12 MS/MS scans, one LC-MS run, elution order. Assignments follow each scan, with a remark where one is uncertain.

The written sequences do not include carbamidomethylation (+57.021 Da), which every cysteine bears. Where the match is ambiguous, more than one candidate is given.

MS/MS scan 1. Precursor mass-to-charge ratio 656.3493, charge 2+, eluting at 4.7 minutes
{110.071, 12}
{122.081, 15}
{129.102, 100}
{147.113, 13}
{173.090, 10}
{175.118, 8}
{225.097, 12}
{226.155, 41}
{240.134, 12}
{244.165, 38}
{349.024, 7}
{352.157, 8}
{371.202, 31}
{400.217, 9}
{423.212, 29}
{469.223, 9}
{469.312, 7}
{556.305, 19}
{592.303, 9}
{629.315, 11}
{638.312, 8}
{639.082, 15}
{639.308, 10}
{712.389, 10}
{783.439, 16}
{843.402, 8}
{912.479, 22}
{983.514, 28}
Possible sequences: {"AEKAEAGDAPKPK": "99%"}
Fragment assignments:
{110.071, 12} = ?
{122.081, 15} = ?
{129.102, 100} = y1-H2O
{147.113, 13} = y1
{173.090, 10} = a2
{175.118, 8} = ?
{225.097, 12} = ?
{226.155, 41} = y2-H2O
{240.134, 12} = ?
{244.165, 38} = y2
{349.024, 7} = ?
{352.157, 8} = ?
{371.202, 31} = ?
{400.217, 9} = b4
{423.212, 29} = ?
{469.223, 9} = ?
{469.312, 7} = y4
{556.305, 19} = y11 2+
{592.303, 9} = ?
{629.315, 11} = ?
{638.312, 8} = ?
{639.082, 15} = ?
{639.308, 10} = b7-H2O
{712.389, 10} = y7
{783.439, 16} = y8
{843.402, 8} = ?
{912.479, 22} = y9
{983.514, 28} = y10

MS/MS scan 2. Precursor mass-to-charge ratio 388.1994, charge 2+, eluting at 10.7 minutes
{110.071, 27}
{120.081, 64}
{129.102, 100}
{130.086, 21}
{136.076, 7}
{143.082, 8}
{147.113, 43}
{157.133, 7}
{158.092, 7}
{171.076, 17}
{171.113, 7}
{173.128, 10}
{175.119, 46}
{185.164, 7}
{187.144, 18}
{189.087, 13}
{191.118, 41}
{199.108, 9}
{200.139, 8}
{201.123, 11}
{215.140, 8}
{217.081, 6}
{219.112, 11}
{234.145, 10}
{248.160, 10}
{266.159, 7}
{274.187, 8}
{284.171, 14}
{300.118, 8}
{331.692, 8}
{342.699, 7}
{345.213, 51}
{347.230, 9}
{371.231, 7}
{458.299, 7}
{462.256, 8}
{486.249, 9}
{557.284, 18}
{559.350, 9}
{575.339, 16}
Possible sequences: {"AFAAMHK": "55%", "something unlisted": "45%"}
Fragment assignments:
{110.071, 27} = immonium H
{120.081, 64} = immonium F
{129.102, 100} = y1-H2O
{130.086, 21} = y1-NH3
{136.076, 7} = ?
{143.082, 8} = ?
{147.113, 43} = y1
{157.133, 7} = ?
{158.092, 7} = ?
{171.076, 17} = ?
{171.113, 7} = ?
{173.128, 10} = ?
{175.119, 46} = ?
{185.164, 7} = ?
{187.144, 18} = ?
{189.087, 13} = ?
{191.118, 41} = a2
{199.108, 9} = ?
{200.139, 8} = ?
{201.123, 11} = ?
{215.140, 8} = ?
{217.081, 6} = ?
{219.112, 11} = b2
{234.145, 10} = ?
{248.160, 10} = ?
{266.159, 7} = y2-H2O
{274.187, 8} = ?
{284.171, 14} = y2
{300.118, 8} = ?
{331.692, 8} = ?
{342.699, 7} = ?
{345.213, 51} = ?
{347.230, 9} = ?
{371.231, 7} = ?
{458.299, 7} = ?
{462.256, 8} = ?
{486.249, 9} = y4
{557.284, 18} = y5
{559.350, 9} = ?
{575.339, 16} = ?

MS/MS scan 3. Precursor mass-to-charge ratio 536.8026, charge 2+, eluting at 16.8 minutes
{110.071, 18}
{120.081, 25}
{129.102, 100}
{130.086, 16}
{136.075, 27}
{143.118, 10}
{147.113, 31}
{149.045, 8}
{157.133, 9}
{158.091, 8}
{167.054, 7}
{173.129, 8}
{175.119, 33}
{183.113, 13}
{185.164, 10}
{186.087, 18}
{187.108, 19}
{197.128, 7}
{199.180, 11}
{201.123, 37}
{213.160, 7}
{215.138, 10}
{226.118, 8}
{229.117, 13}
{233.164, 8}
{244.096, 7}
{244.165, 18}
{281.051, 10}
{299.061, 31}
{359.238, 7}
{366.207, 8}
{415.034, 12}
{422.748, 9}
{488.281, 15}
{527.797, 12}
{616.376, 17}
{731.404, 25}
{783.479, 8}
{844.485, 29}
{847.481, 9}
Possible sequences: {"EVLDKEIAR": "95%"}
Fragment assignments:
{110.071, 18} = ?
{120.081, 25} = ?
{129.102, 100} = ?
{130.086, 16} = ?
{136.075, 27} = ?
{143.118, 10} = ?
{147.113, 31} = ?
{149.045, 8} = ?
{157.133, 9} = ?
{158.091, 8} = y1-NH3
{167.054, 7} = ?
{173.129, 8} = ?
{175.119, 33} = y1
{183.113, 13} = ?
{185.164, 10} = ?
{186.087, 18} = ?
{187.108, 19} = ?
{197.128, 7} = ?
{199.180, 11} = ?
{201.123, 37} = a2
{213.160, 7} = ?
{215.138, 10} = ?
{226.118, 8} = ?
{229.117, 13} = b2
{233.164, 8} = ?
{244.096, 7} = ?
{244.165, 18} = ?
{281.051, 10} = ?
{299.061, 31} = ?
{359.238, 7} = y3
{366.207, 8} = y6 2+
{415.034, 12} = ?
{422.748, 9} = y7 2+
{488.281, 15} = y4
{527.797, 12} = precursor-H2O 2+
{616.376, 17} = y5
{731.404, 25} = y6
{783.479, 8} = ?
{844.485, 29} = y7
{847.481, 9} = ?

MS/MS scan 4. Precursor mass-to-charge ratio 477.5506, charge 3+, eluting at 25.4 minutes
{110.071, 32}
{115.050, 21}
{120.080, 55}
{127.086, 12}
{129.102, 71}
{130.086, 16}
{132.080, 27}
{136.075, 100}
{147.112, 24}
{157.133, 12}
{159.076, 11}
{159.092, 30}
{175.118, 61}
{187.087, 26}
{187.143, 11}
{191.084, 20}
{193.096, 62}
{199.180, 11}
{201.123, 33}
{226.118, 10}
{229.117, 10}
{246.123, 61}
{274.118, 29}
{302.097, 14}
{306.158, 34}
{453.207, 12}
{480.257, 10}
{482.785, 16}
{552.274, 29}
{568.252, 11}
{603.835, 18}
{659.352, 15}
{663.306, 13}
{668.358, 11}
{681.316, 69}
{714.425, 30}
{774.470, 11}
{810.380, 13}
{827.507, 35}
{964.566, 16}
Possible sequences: {"GYGEDVNKFDMR": "70%", "something unlisted": "30%"}
Fragment assignments:
{110.071, 32} = ?
{115.050, 21} = ?
{120.080, 55} = immonium F
{127.086, 12} = ?
{129.102, 71} = ?
{130.086, 16} = ?
{132.080, 27} = ?
{136.075, 100} = immonium Y
{147.112, 24} = ?
{157.133, 12} = ?
{159.076, 11} = ?
{159.092, 30} = ?
{175.118, 61} = y1
{187.087, 26} = ?
{187.143, 11} = ?
{191.084, 20} = ?
{193.096, 62} = a2
{199.180, 11} = ?
{201.123, 33} = ?
{226.118, 10} = ?
{229.117, 10} = ?
{246.123, 61} = ?
{274.118, 29} = ?
{302.097, 14} = GED internal
{306.158, 34} = y2
{453.207, 12} = ?
{480.257, 10} = ?
{482.785, 16} = ?
{552.274, 29} = ?
{568.252, 11} = y4
{603.835, 18} = ?
{659.352, 15} = ?
{663.306, 13} = ?
{668.358, 11} = ?
{681.316, 69} = ?
{714.425, 30} = ?
{774.470, 11} = ?
{810.380, 13} = y6
{827.507, 35} = ?
{964.566, 16} = ?

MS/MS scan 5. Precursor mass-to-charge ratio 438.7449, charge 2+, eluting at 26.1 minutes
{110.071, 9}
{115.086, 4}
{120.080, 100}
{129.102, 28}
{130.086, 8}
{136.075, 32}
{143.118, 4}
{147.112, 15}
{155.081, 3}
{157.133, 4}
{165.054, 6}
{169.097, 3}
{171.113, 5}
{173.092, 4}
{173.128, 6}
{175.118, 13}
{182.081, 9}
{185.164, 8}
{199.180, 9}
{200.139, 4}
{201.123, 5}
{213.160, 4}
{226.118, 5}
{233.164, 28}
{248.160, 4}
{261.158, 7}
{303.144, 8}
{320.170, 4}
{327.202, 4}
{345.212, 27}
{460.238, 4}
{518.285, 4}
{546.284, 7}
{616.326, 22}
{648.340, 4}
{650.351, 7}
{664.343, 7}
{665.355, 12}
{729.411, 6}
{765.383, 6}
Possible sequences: unidentified

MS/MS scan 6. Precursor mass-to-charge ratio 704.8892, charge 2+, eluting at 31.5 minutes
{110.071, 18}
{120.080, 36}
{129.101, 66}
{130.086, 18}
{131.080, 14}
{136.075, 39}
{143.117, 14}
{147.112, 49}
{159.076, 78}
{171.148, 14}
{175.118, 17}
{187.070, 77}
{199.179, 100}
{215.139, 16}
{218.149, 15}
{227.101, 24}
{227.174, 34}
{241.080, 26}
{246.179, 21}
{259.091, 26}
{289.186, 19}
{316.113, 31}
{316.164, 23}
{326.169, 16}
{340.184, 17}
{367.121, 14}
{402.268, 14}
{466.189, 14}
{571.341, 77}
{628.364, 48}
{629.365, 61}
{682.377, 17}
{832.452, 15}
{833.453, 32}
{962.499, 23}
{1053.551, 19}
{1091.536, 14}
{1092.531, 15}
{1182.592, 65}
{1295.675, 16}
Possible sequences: unidentified
A peptide near this m/z would explain some peaks: DAEEEGFPELAAK (2+), giving y1 147.112, b2 187.070, y2 218.149, y3 289.186, b3 316.113, y4 402.268, y6 628.364, y8 832.452

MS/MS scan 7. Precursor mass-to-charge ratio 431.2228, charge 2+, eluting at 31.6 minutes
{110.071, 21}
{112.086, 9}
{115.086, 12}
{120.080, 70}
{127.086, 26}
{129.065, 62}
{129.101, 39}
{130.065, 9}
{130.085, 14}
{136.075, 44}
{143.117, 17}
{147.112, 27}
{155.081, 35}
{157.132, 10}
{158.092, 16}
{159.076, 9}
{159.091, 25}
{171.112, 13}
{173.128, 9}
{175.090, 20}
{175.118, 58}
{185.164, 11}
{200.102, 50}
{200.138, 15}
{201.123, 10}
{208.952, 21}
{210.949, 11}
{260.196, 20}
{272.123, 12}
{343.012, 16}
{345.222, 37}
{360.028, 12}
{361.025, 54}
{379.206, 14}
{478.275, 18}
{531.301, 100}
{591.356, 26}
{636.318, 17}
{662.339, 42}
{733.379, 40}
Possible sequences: {"GAAMWGLR": "90%"}
Fragment assignments:
{110.071, 21} = ?
{112.086, 9} = immonium R-NH3
{115.086, 12} = ?
{120.080, 70} = ?
{127.086, 26} = ?
{129.065, 62} = b2
{129.101, 39} = ?
{130.065, 9} = ?
{130.085, 14} = ?
{136.075, 44} = ?
{143.117, 17} = GL-CO internal
{147.112, 27} = ?
{155.081, 35} = ?
{157.132, 10} = ?
{158.092, 16} = y1-NH3
{159.076, 9} = ?
{159.091, 25} = immonium W
{171.112, 13} = GL internal
{173.128, 9} = ?
{175.090, 20} = ?
{175.118, 58} = y1
{185.164, 11} = ?
{200.102, 50} = b3
{200.138, 15} = ?
{201.123, 10} = ?
{208.952, 21} = ?
{210.949, 11} = ?
{260.196, 20} = ?
{272.123, 12} = ?
{343.012, 16} = ?
{345.222, 37} = y3
{360.028, 12} = ?
{361.025, 54} = ?
{379.206, 14} = ?
{478.275, 18} = ?
{531.301, 100} = y4
{591.356, 26} = ?
{636.318, 17} = ?
{662.339, 42} = y5
{733.379, 40} = y6

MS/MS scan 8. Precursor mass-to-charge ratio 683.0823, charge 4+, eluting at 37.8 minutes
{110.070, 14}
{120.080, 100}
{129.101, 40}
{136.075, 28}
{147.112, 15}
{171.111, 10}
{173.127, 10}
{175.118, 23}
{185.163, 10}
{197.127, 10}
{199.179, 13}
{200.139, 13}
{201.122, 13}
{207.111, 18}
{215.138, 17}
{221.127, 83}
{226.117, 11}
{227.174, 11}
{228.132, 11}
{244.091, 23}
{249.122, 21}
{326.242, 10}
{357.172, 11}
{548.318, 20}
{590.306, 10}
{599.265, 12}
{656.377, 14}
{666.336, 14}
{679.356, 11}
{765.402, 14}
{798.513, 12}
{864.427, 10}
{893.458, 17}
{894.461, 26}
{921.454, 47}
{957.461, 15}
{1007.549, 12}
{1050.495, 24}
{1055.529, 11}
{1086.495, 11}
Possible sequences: none found

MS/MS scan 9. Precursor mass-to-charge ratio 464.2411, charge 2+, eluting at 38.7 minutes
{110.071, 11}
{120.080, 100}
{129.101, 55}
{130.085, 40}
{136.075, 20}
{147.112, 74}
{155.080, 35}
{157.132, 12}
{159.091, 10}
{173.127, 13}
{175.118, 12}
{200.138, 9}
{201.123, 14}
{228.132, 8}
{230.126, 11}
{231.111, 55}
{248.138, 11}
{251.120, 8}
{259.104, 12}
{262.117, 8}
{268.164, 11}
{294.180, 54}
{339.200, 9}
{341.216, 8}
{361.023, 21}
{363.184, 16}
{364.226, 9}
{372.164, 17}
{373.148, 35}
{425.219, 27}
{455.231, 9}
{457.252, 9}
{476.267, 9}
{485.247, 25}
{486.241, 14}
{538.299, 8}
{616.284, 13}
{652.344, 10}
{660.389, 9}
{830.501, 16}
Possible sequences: no confident match

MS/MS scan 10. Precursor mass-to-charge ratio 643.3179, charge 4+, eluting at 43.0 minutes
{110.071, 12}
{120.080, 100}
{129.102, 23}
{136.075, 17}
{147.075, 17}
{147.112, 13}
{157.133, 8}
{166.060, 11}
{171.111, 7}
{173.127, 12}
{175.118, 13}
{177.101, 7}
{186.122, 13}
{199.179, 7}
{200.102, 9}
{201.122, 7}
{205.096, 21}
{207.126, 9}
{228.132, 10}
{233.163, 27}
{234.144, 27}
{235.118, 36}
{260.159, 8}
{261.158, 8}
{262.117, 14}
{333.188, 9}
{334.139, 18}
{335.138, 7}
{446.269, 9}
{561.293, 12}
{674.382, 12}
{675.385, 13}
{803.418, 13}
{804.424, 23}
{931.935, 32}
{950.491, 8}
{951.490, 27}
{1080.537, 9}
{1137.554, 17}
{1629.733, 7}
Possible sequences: {"LFNVPHPDEGEGSFLDRLTPDSK": "60%", "something unlisted": "40%"}
Fragment assignments:
{110.071, 12} = immonium H
{120.080, 100} = immonium F
{129.102, 23} = y1-H2O
{136.075, 17} = ?
{147.075, 17} = ?
{147.112, 13} = y1
{157.133, 8} = ?
{166.060, 11} = ?
{171.111, 7} = ?
{173.127, 12} = ?
{175.118, 13} = ?
{177.101, 7} = ?
{186.122, 13} = ?
{199.179, 7} = ?
{200.102, 9} = ?
{201.122, 7} = ?
{205.096, 21} = ?
{207.126, 9} = ?
{228.132, 10} = ?
{233.163, 27} = a2
{234.144, 27} = y2
{235.118, 36} = ?
{260.159, 8} = ?
{261.158, 8} = b2
{262.117, 14} = ?
{333.188, 9} = ?
{334.139, 18} = ?
{335.138, 7} = ?
{446.269, 9} = ?
{561.293, 12} = ?
{674.382, 12} = ?
{675.385, 13} = ?
{803.418, 13} = ?
{804.424, 23} = ?
{931.935, 32} = y17 2+
{950.491, 8} = ?
{951.490, 27} = ?
{1080.537, 9} = ?
{1137.554, 17} = ?
{1629.733, 7} = ?
Probably mixed in: FGEFELDLGTR (2+), giving y1 175.118, b2 205.096, y3 333.188, b3 334.139, y4 446.269, y6 674.382, y8 950.491

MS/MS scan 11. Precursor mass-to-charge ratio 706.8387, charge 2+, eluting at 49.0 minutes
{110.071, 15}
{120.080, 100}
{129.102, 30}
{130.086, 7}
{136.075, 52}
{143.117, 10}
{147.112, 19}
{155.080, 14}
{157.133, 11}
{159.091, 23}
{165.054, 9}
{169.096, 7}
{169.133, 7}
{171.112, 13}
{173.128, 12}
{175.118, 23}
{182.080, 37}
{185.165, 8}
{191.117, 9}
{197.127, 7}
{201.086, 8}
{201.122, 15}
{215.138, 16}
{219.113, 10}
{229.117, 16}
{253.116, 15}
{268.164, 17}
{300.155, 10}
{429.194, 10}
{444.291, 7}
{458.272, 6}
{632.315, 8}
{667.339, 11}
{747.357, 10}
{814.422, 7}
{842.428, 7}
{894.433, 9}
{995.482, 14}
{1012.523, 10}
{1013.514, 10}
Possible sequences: unassigned

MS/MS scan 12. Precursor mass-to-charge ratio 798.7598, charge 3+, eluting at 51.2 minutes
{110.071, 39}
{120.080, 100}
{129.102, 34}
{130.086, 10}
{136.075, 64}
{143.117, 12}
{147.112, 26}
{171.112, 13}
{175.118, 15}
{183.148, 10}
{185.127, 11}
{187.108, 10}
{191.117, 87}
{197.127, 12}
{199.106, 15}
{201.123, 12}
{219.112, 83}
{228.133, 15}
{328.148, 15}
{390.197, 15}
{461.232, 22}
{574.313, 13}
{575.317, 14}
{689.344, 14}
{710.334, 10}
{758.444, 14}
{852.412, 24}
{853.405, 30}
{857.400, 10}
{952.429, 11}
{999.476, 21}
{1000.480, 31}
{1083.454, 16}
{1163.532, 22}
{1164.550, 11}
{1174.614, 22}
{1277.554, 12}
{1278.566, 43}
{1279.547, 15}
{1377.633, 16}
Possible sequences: no peptide assigned

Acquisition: The study tests how 312 therapeutic compounds affect the metaproteomes of six ex vivo cultured human gut microbiota, looking at functional redundancy and antimicrobial resistance proteins. This deposit holds two label-free runs from the drug-screen plates. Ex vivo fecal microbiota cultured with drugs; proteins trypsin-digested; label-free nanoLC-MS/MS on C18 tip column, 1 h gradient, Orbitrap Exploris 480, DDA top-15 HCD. Sample details: organism: human gut metagenome; material: feces (ex vivo cultured gut microbiota). The sample was digested using trypsin. The instrument in this experiment was Orbitrap Exploris 480; ions were fragmented by HCD.